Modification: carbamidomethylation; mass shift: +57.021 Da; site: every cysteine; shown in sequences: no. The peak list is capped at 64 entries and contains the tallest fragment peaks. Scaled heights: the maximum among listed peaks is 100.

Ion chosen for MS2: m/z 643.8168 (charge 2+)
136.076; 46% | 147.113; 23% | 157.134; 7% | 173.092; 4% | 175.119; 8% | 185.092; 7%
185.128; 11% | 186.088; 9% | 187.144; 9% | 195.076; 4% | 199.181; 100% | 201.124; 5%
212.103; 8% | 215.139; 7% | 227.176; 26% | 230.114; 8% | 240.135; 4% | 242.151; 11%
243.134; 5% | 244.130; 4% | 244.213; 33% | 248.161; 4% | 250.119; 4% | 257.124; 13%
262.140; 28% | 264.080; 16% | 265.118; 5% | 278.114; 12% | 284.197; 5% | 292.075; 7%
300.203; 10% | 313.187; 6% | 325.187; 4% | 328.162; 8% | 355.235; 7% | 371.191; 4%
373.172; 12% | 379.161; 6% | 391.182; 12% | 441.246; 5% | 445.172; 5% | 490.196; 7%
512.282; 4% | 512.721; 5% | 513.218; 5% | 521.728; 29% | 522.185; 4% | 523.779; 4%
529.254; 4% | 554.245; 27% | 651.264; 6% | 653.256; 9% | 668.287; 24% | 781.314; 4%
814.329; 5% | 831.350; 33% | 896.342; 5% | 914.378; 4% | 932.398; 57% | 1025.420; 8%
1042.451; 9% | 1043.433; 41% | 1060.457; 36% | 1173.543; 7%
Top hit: LLQTYNYEDK (99%)
Mods: none
Elemental formula: C58H87N13O20
Matched intensity: 70%
Cleavages seen: 9 of 9
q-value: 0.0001
Protein's organism: Entamoeba histolytica
Neutral mass: 1285.619 Da
Order not fixed by the main ion series: none
Assigned peaks: 136.076 -> imm(Y) | 147.113 -> y1 | 199.181 -> a2 | 212.103 -> int QT-H2O | 227.176 -> b2 | 230.114 -> int QT | 242.151 -> int LQ | 244.130 -> y2-H2O | 250.119 -> int YN-CO | 262.140 -> y2 | 265.118 -> int TY | 278.114 -> int YN | 355.235 -> b3 | 373.172 -> y3-H2O | 379.161 -> int TYN | 391.182 -> y3 | 521.728 -> y8-H2O^2 | 522.185 -> int NYED | 554.245 -> y4 | 651.264 -> y5-NH3 | 668.287 -> y5 | 814.329 -> y6-NH3 | 831.350 -> y6 | 932.398 -> y7 | 1042.451 -> y8-H2O | 1043.433 -> y8-NH3 | 1060.457 -> y8 | 1173.543 -> y9

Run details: The material is from Entamoeba histolytica HM-1:IMSS. Experimental condition: strain: HM-1:IMSS; material: trophozoites; genotype: HA-EhRacM overexpression; treatment: DSP crosslinking; medium: BIS medium; extract: anti-HA co-immunoprecipitation eluate. Digestion was done with trypsin. The instrument used was Orbitrap Fusion Lumos.